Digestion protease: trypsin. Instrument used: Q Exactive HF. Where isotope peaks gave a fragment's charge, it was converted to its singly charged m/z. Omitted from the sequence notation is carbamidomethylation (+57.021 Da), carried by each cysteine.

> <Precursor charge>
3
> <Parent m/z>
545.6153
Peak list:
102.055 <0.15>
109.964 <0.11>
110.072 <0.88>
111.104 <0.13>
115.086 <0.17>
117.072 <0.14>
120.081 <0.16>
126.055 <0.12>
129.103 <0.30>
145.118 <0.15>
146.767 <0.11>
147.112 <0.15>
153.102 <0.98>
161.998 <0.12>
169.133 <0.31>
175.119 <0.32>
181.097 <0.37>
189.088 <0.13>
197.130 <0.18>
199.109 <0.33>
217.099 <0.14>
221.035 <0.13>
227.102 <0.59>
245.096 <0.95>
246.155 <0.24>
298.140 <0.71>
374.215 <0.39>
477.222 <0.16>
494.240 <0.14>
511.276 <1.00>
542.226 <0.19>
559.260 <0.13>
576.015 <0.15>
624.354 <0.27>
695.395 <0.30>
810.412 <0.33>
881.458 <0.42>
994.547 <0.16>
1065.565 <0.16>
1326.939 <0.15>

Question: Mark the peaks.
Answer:
175.119,y1 +R
246.155,y2 +A
374.215,y3 +Q
511.276,y4 +H
624.354,y5 +I
695.395,y6 +A
810.412,y7 +D
881.458,y8 +A
994.547,y9 +L
1065.565,y10 +A
197.130,b2 +VP
494.240,y4-NH3
169.133,a2
199.109,internal-PE-CO
217.099,internal-PM[+15.9949]-CO
227.102,internal-PE
245.096,internal-PM[+15.9949]
298.140,internal-PEA
542.226,internal-PM[+15.9949]PEA
102.055,Imm-E
110.072,Imm-H

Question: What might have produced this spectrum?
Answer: VPM[+15.9949]PEALADAIHQAR
Conf.: 99%

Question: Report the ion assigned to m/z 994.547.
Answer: m/z 994.547 is due to y9, that is, the last 9 residues (LADAIHQAR), charge 1+.

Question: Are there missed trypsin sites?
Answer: No.